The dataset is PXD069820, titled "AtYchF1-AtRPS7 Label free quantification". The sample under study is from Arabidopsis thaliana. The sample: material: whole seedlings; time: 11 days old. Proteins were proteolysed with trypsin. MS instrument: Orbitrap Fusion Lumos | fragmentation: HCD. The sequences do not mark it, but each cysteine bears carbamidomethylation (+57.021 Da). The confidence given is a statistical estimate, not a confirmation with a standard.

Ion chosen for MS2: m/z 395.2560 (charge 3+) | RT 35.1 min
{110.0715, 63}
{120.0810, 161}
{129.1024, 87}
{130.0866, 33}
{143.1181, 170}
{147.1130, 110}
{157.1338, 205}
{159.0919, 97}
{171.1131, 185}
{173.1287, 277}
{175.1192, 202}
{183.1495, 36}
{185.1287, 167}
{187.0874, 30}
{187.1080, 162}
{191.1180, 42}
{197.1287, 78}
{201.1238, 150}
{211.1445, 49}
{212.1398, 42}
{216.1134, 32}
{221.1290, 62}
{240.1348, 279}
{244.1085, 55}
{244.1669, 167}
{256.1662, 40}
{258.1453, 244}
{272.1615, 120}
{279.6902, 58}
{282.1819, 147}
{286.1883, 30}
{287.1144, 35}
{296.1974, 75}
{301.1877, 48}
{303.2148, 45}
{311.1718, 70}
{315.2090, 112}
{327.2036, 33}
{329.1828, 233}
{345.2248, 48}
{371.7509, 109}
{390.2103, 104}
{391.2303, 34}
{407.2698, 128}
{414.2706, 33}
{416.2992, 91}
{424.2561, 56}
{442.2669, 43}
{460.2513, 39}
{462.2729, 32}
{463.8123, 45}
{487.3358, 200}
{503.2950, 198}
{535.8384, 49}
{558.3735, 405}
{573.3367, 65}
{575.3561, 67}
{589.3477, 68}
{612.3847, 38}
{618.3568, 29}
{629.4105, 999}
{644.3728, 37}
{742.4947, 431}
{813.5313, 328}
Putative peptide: LGSLAIAAALKR, 99%
Monoisotopic mass: 1182.7448 Da; Backbone bonds with an ion: 11 of 11; Precursor neutral mass: 1182.746 Da
What each peak is: 143.1181 [a2], 157.1338 [int(LA-CO)], 171.1131 [b2], 173.1287 [int(SL-CO)], 175.1192 [y1], 185.1287 [int(LA)], 201.1238 [int(SL)], 240.1348 [b3-H2O], 256.1662 [int(AIA)], 258.1453 [b3], 272.1615 [int(SLA)], 279.6902 [y5++], 286.1883 [y2-NH3], 303.2148 [y2], 315.2090 [y6++], 327.2036 [int(AIAA)], 329.1828 [int(GSLA)], 371.7509 [y7++], 407.2698 [y8++], 414.2706 [a5], 416.2992 [y3], 424.2561 [b5-H2O], 442.2669 [b5], 463.8123 [y9++], 487.3358 [y4], 535.8384 [y11++], 558.3735 [y5], 612.3847 [y6-NH3], 629.4105 [y6], 742.4947 [y7], 813.5313 [y8]